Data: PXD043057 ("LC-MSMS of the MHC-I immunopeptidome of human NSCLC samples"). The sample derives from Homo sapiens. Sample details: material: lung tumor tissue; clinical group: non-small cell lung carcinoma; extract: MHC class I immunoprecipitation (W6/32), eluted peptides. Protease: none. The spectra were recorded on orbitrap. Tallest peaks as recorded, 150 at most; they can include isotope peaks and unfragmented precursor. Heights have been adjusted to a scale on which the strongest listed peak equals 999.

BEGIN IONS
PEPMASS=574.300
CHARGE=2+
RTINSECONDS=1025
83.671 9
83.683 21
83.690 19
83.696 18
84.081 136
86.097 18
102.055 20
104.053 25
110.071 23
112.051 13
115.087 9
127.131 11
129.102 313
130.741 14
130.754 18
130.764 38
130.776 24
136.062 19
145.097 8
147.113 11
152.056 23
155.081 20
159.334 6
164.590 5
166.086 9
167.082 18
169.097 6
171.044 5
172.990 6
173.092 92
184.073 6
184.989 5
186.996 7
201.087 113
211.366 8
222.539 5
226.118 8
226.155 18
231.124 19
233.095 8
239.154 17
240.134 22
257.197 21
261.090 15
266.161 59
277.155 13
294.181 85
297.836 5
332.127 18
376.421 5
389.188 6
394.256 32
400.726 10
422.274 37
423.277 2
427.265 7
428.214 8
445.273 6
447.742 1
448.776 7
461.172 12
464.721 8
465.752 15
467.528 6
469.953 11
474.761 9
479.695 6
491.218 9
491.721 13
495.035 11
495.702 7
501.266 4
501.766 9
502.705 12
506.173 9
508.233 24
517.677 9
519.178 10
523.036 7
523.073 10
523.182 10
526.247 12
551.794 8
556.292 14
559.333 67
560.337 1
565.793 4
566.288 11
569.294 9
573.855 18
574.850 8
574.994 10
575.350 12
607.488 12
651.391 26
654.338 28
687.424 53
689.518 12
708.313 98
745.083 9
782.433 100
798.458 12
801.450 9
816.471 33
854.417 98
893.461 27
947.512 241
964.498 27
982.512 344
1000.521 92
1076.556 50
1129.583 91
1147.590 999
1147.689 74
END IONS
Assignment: AEMEKHKKF
Match probability: 99%
Theoretical neutral mass: 1146.5856 Da
Protein's organism: Homo sapiens
Residues the ladder does not order: none
Peaks accounted for: 84.081 -> immonium K-NH3, 102.055 -> immonium E, 104.053 -> immonium M, 110.071 -> immonium H, 166.086 -> y1, 173.092 -> a2, 201.087 -> b2, 277.155 -> y2-NH3, 294.181 -> y2, 332.127 -> b3, 389.188 -> MEK internal, 394.256 -> KHK internal, 422.274 -> y3, 423.277 -> y3 iso1, 461.172 -> b4, 526.247 -> MEKH internal, 559.333 -> y4, 560.337 -> y4 iso1, 687.424 -> y5, 708.313 -> b6-H2O, 798.458 -> y6-H2O, 816.471 -> y6, 854.417 -> b7, 947.512 -> y7, 964.498 -> b8-H2O, 982.512 -> b8, 1076.556 -> y8, 1147.590 -> p